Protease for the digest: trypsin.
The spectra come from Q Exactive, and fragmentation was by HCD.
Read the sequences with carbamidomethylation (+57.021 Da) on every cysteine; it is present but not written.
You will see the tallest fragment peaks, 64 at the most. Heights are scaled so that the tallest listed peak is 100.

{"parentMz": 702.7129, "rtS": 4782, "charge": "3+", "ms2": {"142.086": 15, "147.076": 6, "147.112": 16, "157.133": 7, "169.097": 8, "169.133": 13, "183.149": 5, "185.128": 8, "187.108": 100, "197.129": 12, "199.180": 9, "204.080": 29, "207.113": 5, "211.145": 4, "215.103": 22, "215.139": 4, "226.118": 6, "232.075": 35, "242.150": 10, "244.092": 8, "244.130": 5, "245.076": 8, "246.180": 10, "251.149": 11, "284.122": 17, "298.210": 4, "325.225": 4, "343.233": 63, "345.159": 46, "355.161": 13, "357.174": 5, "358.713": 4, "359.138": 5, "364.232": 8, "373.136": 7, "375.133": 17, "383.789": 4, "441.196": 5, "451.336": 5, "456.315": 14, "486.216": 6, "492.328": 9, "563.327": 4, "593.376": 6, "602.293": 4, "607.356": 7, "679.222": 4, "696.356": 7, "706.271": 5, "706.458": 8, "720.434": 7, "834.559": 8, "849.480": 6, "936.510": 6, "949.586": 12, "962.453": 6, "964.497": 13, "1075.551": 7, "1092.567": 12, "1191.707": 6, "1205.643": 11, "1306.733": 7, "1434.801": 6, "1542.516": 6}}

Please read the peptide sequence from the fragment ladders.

The precursor at m/z 702.7129, charge 3+, has a neutral mass of 2105.117 Da.

Here is the y series, read from the C-terminus and starting from water plus a proton (19.018):
y1 147.112: +128.094 = K
y2 246.180: +99.068 = V
y3 343.233: +97.053 = P
y4 456.315: +113.082 = L/I
y5 593.376: +137.061 = H
y6 706.458: +113.082 = L/I
y7 834.559: +128.101 = K
y8 949.586: +115.027 = D
y10 1191.707: +242.121 = a gap that could be E + L/I, or K + N, or N + Q
y11 1306.733: +115.026 = D
y12 1434.801: +128.068 = Q
Final y -> MH+: 671.32 = a stretch of undetermined residues

b fragments, read from the N-terminus, starting with one proton (1.007):
b2 215.103: +214.096 = a gap that could be D + V
b3 375.133: +160.030 = C(+57.02)

b 375.133 plus y 1434.801 differs from the neutral mass plus two protons by 297.20 = a stretch of undetermined residues

These singly charged ions give only part of the sequence: <gap 214.096>C<gap 297.20>QD<gap 242.121>DKLHLPVK. I and L are not distinguished.

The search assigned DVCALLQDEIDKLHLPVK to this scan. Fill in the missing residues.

214.096: DV, 214.095 by calculation
297.20: ALL, 297.205 by calculation
242.121: EI, 242.127 by calculation
Its calculated mass is 2105.119 Da, and the precursor gives 2105.117.

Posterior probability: 0.99
Identified fragments: a2 = 187.11; y3 = 343.23; internal CAL = 345.16; b2 = 215.10; b3 = 375.13; y1 = 147.11; y4 = 456.32; y8 = 949.59; y2 = 246.18; internal KLHL = 492.33; internal LHL = 364.23; y6 = 706.46; y7 = 834.56; y11 = 1306.73; internal QDE = 373.14; y5 = 593.38; y12 = 1434.80; y10 = 1191.71; internal LQDE = 486.22; internal LQD = 357.17; y3-H2O = 325.23; internal ALL = 298.21